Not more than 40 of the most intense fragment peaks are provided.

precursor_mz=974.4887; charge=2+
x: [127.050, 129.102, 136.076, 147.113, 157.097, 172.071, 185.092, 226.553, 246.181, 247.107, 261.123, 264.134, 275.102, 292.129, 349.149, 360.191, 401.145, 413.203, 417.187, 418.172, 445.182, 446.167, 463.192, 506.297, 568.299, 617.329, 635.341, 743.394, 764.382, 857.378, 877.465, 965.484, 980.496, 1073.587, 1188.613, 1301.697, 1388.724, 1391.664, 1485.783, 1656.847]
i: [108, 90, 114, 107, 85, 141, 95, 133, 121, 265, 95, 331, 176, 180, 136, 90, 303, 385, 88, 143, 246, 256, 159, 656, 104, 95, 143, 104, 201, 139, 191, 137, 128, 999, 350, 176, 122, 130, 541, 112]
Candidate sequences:
1. QYGNPSLDPVIEEPYVK, probability 99%
PTMs: none
Molecular formula: C89H134N20O29
Intensity explained: 84%
Organism: Fervidobacterium pennivorans
Precursor neutral mass: 1946.963 Da
Order not shown by the fragments: Q1-Y2, P9-V10, P14-Y15
Ion assignments: 1073.587 [y9], 506.297 [y4], 1485.783 [y13], 413.203 [int(PSLD)], 1188.613 [y10], 264.134 [a2], 446.167 [b4-NH3], 445.182 [b4-H2O], 764.382 [y6], 877.465 [y7], 292.129 [b2], 1301.697 [y11], 275.102 [b2-NH3], 463.192 [b4], 635.341 [y5], 172.071 [int(GN)], 857.378 [b8-H2O], 965.484 [precursor-H2O^2], 349.149 [b3], 1388.724 [y12], 246.181 [y2], 136.076 [imm Y], 1656.847 [y15], 147.113 [y1], 743.394 [y13^2], 568.299 [int(PVIEE)], 617.329 [y5-H2O], 185.092 [int(PS)], 261.123 [int(PY)], 360.191 [int(PYV)], 129.102 [y1-H2O], 157.097 [int(PS-CO)]

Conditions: The sample under study is from Fervidobacterium pennivorans DSM 9078. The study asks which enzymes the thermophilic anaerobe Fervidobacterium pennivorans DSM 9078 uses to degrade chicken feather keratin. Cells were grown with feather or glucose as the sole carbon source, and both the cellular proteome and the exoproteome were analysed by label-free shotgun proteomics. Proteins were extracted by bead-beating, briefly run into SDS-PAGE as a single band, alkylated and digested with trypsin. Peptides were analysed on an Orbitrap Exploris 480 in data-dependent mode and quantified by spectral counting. The sample: strain: DSM 9078; genome: CP003260. Digestion was done with trypsin. Recorded on Orbitrap Exploris 480.